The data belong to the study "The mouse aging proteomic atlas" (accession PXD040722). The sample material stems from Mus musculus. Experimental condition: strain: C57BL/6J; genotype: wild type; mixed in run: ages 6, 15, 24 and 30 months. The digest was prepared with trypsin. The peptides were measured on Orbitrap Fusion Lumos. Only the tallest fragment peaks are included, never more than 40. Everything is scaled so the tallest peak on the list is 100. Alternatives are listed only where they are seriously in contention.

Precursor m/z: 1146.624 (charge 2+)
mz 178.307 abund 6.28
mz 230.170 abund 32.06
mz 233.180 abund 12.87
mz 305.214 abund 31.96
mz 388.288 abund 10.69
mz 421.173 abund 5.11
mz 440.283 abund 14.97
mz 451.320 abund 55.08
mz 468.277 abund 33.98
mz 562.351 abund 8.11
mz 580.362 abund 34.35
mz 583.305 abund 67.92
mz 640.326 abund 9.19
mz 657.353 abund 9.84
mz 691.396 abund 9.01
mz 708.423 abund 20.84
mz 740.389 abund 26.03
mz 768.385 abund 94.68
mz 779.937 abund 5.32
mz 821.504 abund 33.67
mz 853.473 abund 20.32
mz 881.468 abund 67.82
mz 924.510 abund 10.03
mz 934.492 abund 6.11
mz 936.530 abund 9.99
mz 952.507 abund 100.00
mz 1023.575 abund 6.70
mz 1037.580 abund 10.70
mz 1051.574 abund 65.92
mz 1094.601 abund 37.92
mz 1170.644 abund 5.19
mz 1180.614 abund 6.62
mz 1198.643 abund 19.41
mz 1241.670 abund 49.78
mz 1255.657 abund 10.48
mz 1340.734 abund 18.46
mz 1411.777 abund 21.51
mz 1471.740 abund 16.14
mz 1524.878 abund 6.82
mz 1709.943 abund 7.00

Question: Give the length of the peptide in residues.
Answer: Peptide length = 15 residues.

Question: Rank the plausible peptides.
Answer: (tmtpro)-YDGQIAVFGTDLQEK(tmtpro)
Reliability: very strong, 99%

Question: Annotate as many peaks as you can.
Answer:
- y1, 451.32
- y2, 580.36
- y3, 708.42
- y4, 821.50
- y5, 936.53
- y6, 1037.58
- y7, 1094.60
- y8, 1241.67
- y9, 1340.73
- y10, 1411.78
- y13, 1709.94
- b1, 468.28
- b2, 583.31
- b3, 640.33
- b4, 768.39
- b5, 881.47
- b6, 952.51
- b7, 1051.57
- b8, 1198.64
- b9, 1255.66
- b11, 1471.74
- y2-H2O, 562.35
- y3-NH3, 691.40
- b6-H2O, 934.49
- a1, 440.28
- a4, 740.39
- a5, 853.47
- a6, 924.51
- a7, 1023.58
- a8, 1170.64
- int(FGTD), 421.17
- tag ion, 305.21

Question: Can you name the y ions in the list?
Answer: y1, y2, y3, y4, y5, y6, y7, y8, y9, y10 and y13.

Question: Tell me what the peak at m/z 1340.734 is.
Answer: The ion y9 gives the peak at m/z 1340.734; it corresponds to the last 9 residues (VFGTDLQEK), charge 1+.

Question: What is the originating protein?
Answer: Ubiquitin-like modifier-activating enzyme 7 (Uba7, Q9DBK7), residues 402 to 416 (not unique: other genes encoding it, 1).

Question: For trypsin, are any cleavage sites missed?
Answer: None present.